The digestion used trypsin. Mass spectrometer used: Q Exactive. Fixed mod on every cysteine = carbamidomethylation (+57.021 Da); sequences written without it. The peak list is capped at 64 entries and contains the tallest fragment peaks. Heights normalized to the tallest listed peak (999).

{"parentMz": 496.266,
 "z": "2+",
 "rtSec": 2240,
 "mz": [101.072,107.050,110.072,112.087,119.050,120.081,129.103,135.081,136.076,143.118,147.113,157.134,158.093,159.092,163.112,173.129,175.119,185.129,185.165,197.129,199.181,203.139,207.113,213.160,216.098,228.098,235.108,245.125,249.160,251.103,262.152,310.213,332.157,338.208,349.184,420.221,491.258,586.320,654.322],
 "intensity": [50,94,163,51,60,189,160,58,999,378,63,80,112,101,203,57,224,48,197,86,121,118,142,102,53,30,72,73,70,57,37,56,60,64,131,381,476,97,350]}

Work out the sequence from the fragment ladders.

The precursor m/z of 496.266 at charge 2+ translates to a neutral mass of 990.517 Da.

y series (read from the C-terminus; start 19.018, water plus a proton):
y1 175.119: +156.101 = R
y2 262.152: +87.033 = S
y3 349.184: +87.032 = S
y4 420.221: +71.037 = A
y5 491.258: +71.037 = A
y6 654.322: +163.064 = Y
Last y ion to whole peptide (MH+): 337.20 = an unresolved gap

Together the steps give [gap 337.20]YAASSR, with each open stretch written as its mass.

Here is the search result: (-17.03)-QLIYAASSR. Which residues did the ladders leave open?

337.20 Da is (-17.03)-QLI, whose residues add up to 337.200.
Peptide mass: 990.513 Da (calculated).

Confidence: 0.99
Explained peaks: 136.08 is imm. Y; 491.26 is y5; 420.22 is y4; 654.32 is y6; 175.12 is y1; 207.11 is b2-H2O; 349.18 is y3; 158.09 is y1-NH3; 197.13 is a2; 245.13 is y2-NH3; 235.11 is internal YA; 338.21 is b3; 332.16 is y3-NH3; 310.21 is a3; 112.09 is imm. R-NH3; 101.07 is imm. Q; 262.15 is y2